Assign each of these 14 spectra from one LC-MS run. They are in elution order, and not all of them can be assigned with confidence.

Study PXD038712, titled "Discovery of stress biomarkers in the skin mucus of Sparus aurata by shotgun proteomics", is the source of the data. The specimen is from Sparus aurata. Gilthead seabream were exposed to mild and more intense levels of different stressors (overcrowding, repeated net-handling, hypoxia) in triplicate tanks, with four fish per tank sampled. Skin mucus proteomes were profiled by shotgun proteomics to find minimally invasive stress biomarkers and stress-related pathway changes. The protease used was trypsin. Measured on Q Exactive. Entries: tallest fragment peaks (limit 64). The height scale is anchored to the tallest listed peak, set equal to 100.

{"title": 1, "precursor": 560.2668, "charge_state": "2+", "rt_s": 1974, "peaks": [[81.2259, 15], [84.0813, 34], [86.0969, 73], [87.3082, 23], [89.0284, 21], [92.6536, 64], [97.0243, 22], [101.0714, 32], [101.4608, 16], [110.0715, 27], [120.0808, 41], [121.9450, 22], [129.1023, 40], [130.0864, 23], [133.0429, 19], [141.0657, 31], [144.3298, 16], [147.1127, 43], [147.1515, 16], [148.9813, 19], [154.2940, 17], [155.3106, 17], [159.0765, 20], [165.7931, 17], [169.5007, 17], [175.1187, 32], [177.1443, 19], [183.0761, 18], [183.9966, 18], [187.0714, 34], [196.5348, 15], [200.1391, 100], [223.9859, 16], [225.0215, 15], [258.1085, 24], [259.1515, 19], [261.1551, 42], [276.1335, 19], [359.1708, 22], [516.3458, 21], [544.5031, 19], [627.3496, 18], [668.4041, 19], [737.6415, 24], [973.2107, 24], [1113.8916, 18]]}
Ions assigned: nothing assigned
What it could be: unknown

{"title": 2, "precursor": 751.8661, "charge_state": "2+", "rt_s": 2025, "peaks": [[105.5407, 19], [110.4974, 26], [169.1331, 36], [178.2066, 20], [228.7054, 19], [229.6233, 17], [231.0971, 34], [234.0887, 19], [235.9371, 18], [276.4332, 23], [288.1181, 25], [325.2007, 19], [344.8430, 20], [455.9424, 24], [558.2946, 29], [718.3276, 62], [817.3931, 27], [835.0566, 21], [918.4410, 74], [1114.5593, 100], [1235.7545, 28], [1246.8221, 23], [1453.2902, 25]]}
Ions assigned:
- y6, 558.29
- y7 +C[Carbamidomethyl], 718.33
- y8 +V, 817.39
- y9 +T, 918.44
- y11 +PV, 1114.56
- b2 +TE, 231.10
- b3 +G, 288.12
What it could be:
* TEGTPVTVC[Carbamidomethyl]GTGAPR - 99%
Modified residues: carbamidomethylation on C9
Intensity explained: 50%
Source protein: GDP-L-fucose synthase (GFUS, A0A671VRG1)
Position in protein: 253-267

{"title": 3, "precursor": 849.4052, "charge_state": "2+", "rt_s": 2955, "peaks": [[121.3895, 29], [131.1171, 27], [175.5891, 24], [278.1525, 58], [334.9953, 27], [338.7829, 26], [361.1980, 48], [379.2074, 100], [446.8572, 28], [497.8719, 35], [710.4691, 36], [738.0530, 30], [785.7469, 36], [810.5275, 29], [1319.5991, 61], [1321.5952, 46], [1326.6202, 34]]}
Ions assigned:
- y2 +MK, 278.15
- y11, 1319.60
- b3 +LQH, 379.21
- b3-H2O, 361.20
What it could be:
* LQHPQAEMIEQDMK - 60%

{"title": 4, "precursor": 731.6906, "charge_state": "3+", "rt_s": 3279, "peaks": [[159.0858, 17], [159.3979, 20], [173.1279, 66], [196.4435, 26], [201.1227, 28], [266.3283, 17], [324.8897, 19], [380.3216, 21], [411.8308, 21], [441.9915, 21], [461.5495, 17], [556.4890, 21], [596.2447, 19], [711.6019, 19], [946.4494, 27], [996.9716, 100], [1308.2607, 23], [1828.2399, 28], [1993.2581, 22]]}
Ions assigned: nothing assigned
What it could be: unidentified

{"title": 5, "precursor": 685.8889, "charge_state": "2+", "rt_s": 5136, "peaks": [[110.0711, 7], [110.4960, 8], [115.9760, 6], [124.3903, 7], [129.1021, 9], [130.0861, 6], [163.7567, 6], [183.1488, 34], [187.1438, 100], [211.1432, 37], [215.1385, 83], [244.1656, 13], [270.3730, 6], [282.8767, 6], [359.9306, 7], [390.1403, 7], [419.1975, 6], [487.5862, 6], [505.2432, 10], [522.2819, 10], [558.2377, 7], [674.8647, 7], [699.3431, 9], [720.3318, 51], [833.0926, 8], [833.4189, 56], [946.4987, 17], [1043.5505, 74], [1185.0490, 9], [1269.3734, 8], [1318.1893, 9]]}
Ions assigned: nothing assigned
What it could be: not identified

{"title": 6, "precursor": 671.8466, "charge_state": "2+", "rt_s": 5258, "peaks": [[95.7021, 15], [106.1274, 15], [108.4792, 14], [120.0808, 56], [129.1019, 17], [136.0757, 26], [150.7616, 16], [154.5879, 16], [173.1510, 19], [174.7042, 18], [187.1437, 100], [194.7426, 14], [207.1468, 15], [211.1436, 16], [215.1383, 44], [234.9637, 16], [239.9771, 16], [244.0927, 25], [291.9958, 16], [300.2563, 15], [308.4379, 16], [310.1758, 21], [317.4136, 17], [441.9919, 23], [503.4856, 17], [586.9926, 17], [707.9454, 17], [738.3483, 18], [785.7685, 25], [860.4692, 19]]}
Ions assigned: nothing assigned
What it could be: none found

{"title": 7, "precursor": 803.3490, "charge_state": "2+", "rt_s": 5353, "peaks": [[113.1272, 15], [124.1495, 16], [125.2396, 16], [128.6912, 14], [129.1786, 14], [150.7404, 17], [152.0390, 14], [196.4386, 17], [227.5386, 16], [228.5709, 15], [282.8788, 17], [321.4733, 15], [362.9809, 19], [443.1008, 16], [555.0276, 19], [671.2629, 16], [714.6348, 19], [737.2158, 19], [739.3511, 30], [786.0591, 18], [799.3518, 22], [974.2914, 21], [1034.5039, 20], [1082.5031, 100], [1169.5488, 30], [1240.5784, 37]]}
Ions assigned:
- y7, 799.35
- y10 +PSV, 1082.50
- y11 +S, 1169.55
- y12 +A, 1240.58
What it could be:
* MSM[Oxidation]ASPSVGSMFMAR - 55%
* M[Oxidation]SMASPSVGSMFMAR - 30%
Source protein: Keratin 5 (LOC115584555, A0A671UA90)
Position in protein: 58-72

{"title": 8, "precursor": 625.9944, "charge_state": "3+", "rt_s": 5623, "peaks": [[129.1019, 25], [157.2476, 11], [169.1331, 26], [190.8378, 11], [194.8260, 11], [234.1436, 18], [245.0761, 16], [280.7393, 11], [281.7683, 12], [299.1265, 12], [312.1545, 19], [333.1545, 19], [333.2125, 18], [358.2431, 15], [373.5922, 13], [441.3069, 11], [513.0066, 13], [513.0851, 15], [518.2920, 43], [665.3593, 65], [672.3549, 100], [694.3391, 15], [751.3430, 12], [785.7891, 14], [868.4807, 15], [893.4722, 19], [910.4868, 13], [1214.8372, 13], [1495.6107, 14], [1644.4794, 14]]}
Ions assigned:
- y2 +SK, 234.14
- y3 +V, 333.21
- y5 +GQ, 518.29
- y6 +F, 665.36
- y8 +EV, 893.47
- b6, 672.35
- b8 +PV, 868.48
- y1-H2O, 129.10
- int. DE, 245.08
- int. PVD, 312.15
- int. FGQ, 333.15
What it could be:
* KVDSELPVDEVFGQVSK - 90%
Modified residues: none
Intensity explained: 58%
Source protein: Adenylate kinase isoenzyme 1 (AK1, A0A671VBF9)
Position in protein: 188-204

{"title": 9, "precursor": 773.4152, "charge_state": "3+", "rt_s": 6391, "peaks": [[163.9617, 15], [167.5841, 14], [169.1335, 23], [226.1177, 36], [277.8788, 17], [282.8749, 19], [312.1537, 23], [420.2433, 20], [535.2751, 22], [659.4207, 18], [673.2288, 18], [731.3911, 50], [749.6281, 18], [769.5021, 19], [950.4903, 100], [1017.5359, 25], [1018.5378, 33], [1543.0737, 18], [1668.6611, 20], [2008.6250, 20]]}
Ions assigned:
- y4, 420.24
- y5 +D, 535.28
- y7 +PV, 731.39
- b5, 659.42
- b8 +DQD, 1017.54
- int. PVD, 312.15
What it could be:
* LRLYLDQDLTQEVPVDSSVK - 90%
Modified residues: none
Intensity explained: 30%
Source protein: Isoleucine--tRNA ligase, cytoplasmic (IARS1, A0A671U5C9)
Position in protein: 1257-1276

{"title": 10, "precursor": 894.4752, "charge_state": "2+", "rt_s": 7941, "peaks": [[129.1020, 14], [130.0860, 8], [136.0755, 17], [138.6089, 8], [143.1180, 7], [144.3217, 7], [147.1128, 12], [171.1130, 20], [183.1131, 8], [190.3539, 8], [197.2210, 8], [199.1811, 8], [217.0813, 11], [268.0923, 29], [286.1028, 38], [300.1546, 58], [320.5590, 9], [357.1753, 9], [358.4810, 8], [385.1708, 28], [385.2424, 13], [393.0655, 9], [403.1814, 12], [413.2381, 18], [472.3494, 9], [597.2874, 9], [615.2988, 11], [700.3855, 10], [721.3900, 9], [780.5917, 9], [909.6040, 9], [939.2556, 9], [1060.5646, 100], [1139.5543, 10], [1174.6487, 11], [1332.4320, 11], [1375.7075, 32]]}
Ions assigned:
- y1 +K, 147.11
- y6, 721.39
- y9 +PLE, 1060.56
- y12 +SDI, 1375.71
- b2 +LG, 171.11
- b3 +E, 300.15
- b4 +I, 413.24
- b6 +SD, 615.30
- y1-H2O, 129.10
- y1-NH3, 130.09
- b6-H2O, 597.29
- a2, 143.12
- a4, 385.24
- int. LEN, 357.18
What it could be:
* LGEISDIPLENLEFAK - 90%
Modified residues: none
Intensity explained: 53%
Source protein: Ubiquitin carboxyl-terminal hydrolase 47 (USP47, A0A671XKR2)
Position in protein: 1285-1300

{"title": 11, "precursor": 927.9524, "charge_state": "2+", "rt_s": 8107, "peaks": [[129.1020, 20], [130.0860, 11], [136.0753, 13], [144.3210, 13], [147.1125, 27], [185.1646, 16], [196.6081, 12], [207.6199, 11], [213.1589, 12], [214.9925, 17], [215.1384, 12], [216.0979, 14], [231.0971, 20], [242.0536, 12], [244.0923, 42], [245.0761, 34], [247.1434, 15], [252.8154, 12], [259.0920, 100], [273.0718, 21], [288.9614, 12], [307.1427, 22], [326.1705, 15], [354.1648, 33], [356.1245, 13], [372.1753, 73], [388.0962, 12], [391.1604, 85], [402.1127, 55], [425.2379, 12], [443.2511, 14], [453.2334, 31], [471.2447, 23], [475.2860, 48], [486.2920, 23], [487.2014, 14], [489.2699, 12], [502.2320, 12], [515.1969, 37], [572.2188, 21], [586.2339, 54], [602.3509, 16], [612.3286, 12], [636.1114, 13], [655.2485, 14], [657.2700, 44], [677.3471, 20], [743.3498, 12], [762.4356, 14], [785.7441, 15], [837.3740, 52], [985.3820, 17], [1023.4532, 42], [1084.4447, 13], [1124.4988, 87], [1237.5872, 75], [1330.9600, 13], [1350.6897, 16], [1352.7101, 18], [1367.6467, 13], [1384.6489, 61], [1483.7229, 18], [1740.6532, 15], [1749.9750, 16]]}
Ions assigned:
- y1 +K, 147.11
- y5, 475.29
- y7 +SD, 677.35
- y8 +C[Carbamidomethyl], 837.37
- y9 +W, 1023.45
- y10 +T, 1124.50
- y11 +L, 1237.59
- y12 +F, 1384.65
- y13 +V, 1483.72
- b2 +EE, 259.09
- b3 +L, 372.18
- b4 +V, 471.24
- y1-H2O, 129.10
- y1-NH3, 130.09
- b3-H2O, 354.16
- b4-H2O, 453.23
- a2, 231.10
- a4, 443.25
- int. LV-CO, 185.16
- int. LV, 213.16
- int. LT, 215.14
- int. GAS, 216.10
- int. VF, 247.14
- int. ELVF, 489.27
What it could be:
* EELVFLTWC[Carbamidomethyl]SDGASIK - 99%
Modified residues: carbamidomethylation on C9
Intensity explained: 50%
Source protein: Cofilin-1-like (LOC115596464, A0A671YQQ7)
Position in protein: 92-107
Likely also present: NEFIPTNFEIYPLEK, charge 2, m/z 927.47; its peaks: b2 244.09, b3 391.16, y4 486.29, y6 762.44, y11 1350.69

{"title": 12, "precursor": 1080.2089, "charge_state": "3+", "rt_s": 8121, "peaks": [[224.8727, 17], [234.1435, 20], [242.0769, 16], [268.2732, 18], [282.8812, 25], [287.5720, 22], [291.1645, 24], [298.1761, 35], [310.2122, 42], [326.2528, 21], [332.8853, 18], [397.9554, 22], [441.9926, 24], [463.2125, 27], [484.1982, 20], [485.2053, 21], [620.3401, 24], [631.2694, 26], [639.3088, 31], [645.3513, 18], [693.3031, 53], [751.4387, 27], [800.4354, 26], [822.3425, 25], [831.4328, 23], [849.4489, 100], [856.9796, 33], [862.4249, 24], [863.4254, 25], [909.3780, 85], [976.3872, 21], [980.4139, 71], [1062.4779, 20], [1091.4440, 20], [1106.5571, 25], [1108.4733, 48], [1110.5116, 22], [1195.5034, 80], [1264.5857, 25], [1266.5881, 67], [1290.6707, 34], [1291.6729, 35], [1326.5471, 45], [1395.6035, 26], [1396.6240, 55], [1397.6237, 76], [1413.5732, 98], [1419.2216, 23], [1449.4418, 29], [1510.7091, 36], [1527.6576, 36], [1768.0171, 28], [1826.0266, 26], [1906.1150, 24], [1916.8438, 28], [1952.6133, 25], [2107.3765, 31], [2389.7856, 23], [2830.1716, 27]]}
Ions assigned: nothing assigned
What it could be: none found

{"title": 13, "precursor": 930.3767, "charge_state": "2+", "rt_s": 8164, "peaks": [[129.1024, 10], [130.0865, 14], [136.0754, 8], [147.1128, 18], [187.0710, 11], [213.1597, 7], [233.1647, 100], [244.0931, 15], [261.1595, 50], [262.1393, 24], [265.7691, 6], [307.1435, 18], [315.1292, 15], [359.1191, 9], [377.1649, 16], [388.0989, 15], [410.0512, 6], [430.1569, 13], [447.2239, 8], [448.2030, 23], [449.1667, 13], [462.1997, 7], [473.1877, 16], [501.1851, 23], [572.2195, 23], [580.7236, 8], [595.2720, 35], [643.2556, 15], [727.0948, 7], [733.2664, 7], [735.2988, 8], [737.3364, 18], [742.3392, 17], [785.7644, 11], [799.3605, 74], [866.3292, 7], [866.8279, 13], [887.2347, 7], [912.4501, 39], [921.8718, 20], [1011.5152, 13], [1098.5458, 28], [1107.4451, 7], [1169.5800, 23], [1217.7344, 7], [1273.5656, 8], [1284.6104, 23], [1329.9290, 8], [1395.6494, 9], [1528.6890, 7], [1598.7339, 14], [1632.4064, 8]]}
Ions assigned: nothing assigned
What it could be: not identified
Seems to contain ions of: FIADQDASVIGFFADDK, charge 2, m/z 929.95; its peaks: y1 147.11, b2 261.16, y2 262.14, y3 377.16, b4 447.22, y4 448.20, y5 595.27, y6 742.34, y7 799.36, y8 912.45, y9 1011.52, y10 1098.55, y11 1169.58, y12 1284.61, y15 1598.73

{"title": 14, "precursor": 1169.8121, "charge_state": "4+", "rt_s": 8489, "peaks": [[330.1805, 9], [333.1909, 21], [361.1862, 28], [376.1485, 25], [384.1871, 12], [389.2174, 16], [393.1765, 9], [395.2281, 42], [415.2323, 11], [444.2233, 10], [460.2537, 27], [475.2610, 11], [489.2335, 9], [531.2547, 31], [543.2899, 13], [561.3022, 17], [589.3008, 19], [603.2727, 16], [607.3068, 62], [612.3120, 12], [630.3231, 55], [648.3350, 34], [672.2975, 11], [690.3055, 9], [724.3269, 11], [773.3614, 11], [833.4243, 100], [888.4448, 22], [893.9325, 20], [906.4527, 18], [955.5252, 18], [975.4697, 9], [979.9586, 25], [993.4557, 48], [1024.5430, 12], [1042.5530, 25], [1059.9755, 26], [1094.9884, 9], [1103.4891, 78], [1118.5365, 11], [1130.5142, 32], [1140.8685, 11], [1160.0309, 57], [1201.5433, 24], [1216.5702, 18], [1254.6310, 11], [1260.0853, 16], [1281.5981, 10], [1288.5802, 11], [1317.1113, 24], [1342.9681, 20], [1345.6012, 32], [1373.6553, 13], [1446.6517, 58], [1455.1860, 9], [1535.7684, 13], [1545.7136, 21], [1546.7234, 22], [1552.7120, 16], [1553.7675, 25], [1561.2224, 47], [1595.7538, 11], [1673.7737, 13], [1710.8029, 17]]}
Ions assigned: nothing assigned
What it could be: unknown